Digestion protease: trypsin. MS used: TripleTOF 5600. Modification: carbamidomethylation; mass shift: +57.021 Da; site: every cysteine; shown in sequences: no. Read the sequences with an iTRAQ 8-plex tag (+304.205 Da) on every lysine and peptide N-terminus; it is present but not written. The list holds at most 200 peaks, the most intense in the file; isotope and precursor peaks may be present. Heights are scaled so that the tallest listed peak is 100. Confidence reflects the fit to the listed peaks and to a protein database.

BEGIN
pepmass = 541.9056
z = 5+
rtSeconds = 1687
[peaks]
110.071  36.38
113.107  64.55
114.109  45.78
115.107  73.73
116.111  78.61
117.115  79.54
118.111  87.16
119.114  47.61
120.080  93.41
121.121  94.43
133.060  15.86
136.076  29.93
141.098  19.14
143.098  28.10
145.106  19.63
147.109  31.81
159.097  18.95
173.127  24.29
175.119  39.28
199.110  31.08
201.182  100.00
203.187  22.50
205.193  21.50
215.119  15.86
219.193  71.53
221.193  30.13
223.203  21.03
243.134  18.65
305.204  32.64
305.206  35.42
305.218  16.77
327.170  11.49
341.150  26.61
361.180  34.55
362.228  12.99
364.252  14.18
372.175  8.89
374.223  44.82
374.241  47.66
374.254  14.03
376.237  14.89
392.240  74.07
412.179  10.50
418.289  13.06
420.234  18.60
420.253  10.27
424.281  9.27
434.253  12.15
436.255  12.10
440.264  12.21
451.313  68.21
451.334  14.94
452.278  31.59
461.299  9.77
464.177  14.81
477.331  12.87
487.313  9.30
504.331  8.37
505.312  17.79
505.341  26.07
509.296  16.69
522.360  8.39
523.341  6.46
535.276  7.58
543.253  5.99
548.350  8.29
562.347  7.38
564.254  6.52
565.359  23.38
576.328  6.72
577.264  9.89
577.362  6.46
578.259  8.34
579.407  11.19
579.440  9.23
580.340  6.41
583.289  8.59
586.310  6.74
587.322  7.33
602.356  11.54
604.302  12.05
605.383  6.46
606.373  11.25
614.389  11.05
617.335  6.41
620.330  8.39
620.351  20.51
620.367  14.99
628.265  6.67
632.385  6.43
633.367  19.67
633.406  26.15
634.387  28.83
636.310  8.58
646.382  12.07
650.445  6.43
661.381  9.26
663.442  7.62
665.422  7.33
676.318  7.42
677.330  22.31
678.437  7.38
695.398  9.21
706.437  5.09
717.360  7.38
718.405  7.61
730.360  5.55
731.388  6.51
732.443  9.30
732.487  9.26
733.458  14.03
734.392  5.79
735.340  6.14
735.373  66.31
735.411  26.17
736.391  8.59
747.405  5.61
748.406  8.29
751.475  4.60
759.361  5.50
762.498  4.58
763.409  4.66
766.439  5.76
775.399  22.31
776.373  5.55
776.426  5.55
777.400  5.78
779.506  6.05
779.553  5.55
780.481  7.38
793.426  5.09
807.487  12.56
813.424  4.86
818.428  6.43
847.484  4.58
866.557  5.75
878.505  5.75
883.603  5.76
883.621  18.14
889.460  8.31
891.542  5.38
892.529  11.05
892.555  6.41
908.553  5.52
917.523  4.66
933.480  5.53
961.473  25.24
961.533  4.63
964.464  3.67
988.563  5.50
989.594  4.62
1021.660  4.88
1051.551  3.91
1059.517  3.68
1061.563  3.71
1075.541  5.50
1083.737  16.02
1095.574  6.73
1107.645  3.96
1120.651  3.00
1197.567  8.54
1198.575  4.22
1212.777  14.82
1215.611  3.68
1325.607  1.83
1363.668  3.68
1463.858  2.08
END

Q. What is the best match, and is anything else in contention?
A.
  SLDDPENASFLESIKK (confidence 0.99)

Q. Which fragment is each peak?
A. 451.313 y1, 883.621 y2, 1083.737 y4, 1212.777 y5, 663.442 y6²⁺, 780.481 y8²⁺, 734.392 y14³⁺, 392.240 b1, 620.351 b3, 735.373 b4, 961.473 b6, 807.487 y9-NH3²⁺, 487.313 b2-H2O, 602.356 b3-H2O, 717.360 b4-H2O, 364.252 a1, 477.331 a2, 933.480 a6, 113.107 tag reporter, 114.109 tag reporter, 115.107 tag reporter, 116.111 tag reporter, 117.115 tag reporter, 118.111 tag reporter, 119.114 tag reporter, 121.121 tag reporter